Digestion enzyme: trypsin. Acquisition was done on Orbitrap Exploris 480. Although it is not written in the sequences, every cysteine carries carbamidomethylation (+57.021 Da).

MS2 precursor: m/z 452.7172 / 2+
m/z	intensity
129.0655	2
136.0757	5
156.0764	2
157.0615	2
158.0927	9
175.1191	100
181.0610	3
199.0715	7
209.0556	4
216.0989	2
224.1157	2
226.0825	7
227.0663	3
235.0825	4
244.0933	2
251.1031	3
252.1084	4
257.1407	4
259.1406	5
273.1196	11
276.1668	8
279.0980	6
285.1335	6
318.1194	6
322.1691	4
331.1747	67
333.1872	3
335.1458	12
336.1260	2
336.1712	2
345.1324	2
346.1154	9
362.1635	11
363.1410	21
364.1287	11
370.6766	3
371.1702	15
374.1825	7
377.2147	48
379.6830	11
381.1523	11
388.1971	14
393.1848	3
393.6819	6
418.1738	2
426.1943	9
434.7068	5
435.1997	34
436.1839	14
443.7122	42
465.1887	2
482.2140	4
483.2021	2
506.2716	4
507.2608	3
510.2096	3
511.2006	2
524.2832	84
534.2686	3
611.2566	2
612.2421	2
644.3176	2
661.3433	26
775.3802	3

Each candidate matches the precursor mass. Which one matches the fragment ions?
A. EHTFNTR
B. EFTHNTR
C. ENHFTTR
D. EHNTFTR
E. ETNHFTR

C fits best. Tally of matched b and y ions: 4 for A, 4 for B, 10 for C, 6 for D and 4 for E.

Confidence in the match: 99%
Fragment annotation:
175.1191 → y1
276.1668 → y2
377.2147 → y3
524.2832 → y4
661.3433 → y5
331.1747 → y5++
775.3802 → y6
388.1971 → y6++
244.0933 → b2
381.1523 → b3
158.0927 → y1-NH3
259.1406 → y2-NH3
506.2716 → y4-H2O
507.2608 → y4-NH3
644.3176 → y5-NH3
322.1691 → y5-H2O++
379.6830 → y6-NH3++
226.0825 → b2-H2O
227.0663 → b2-NH3
363.1410 → b3-H2O
364.1287 → b3-NH3
510.2096 → b4-H2O
611.2566 → b5-H2O
612.2421 → b5-NH3
216.0989 → a2
443.7122 → p-H2O++
224.1157 → int. NH-CO
252.1084 → int. NH
257.1407 → int. HF-CO
285.1335 → int. HF